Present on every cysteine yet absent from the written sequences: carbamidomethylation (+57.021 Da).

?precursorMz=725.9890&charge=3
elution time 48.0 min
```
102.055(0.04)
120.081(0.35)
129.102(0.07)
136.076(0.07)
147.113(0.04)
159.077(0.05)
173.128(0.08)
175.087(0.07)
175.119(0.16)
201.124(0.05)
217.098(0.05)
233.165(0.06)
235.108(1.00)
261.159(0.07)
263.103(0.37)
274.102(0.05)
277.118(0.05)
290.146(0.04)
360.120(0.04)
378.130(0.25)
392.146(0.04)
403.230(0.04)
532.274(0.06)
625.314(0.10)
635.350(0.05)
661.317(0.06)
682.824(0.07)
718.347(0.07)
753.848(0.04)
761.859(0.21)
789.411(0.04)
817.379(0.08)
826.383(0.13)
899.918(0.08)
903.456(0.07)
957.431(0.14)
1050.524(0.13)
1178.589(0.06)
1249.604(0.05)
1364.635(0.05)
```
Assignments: [(175.119, "y1"), (290.146, "y2"), (403.230, "y3"), (532.274, "y4"), (661.317, "y5"), (789.411, "y6"), (903.456, "y7"), (1050.524, "y8"), (1178.589, "y9"), (625.314, "y10++"), (1364.635, "y11"), (682.824, "y11++"), (718.347, "y12++"), (761.859, "y13++"), (826.383, "y14++"), (899.918, "y15++"), (957.431, "y16++"), (263.103, "b2"), (378.130, "b3"), (817.379, "y14-H2O++"), (360.120, "b3-H2O"), (235.108, "a2"), (159.077, "int(SA)"), (274.102, "int(SAN[Deamidated])"), (277.118, "int(FE)"), (392.146, "int(DFE)"), (102.055, "imm E"), (120.081, "imm F")]
Best hit: DFDFESAN[Deamidated]AQFNKEEIDR 99%
Theoretical neutral mass: 2174.9393 Da

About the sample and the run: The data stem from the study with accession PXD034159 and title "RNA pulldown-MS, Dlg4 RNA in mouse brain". Source organism: Mus musculus. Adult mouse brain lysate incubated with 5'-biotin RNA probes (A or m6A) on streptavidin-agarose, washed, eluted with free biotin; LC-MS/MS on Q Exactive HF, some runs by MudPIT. Proteins were proteolysed with trypsin. Mass spectrometer: Q Exactive HF.